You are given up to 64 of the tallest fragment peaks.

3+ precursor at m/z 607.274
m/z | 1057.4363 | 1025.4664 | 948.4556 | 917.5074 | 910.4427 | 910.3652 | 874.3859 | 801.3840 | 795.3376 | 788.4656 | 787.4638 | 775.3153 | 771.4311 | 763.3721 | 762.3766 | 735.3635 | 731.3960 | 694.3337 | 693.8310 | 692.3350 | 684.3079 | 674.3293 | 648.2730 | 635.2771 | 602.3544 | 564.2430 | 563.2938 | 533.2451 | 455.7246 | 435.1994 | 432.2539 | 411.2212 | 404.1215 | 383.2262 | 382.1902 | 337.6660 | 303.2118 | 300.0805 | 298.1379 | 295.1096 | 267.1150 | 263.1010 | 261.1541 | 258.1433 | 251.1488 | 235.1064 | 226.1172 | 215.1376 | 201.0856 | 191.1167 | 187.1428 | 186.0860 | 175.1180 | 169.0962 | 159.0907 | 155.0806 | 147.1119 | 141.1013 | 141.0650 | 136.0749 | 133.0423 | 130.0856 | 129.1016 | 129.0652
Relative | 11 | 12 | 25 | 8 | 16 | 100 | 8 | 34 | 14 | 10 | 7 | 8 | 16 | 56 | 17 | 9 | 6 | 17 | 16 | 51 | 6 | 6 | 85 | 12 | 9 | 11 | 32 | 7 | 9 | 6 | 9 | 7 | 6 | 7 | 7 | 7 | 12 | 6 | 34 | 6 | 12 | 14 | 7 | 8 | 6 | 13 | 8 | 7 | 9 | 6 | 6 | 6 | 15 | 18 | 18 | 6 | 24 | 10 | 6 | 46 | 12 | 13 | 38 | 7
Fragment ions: 910.3652 (b8) | 648.2730 (b6) | 763.3721 (y6) | 692.3350 (y5) | 129.1016 (y1-H2O) | 563.2938 (y4) | 147.1119 (y1) | 910.4427 (y7) | 795.3376 (b7) | 263.1010 (internal DF) | 130.0856 (y1-NH3) | 235.1064 (internal DF-CO) | 1025.4664 (y8) | 635.2771 (y10-H2O²⁺) | 303.2118 (y2) | 1057.4363 (b9) | 455.7246 (y7²⁺) | 432.2539 (y3) | 201.0856 (internal AE) | 533.2451 (b5) | 382.1902 (y6²⁺) | 337.6660 (y5-H2O²⁺) | 674.3293 (y5-H2O)
Interpretation: RMTGSDFDFAEMERK
Certainty: 99%
Modifications: none
Molecular formula: C76H118N22O26S2
Monoisotopic mass: 1818.8029 Da
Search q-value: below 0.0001
Measured neutral mass: 1818.800 Da
Order taken from the database: R1-S5

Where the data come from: This one is from Sparus aurata. Experimental condition: material: skin mucus; treatment: hypoxia. Protease for the digest: trypsin. The experiment used Q Exactive as its mass spectrometer.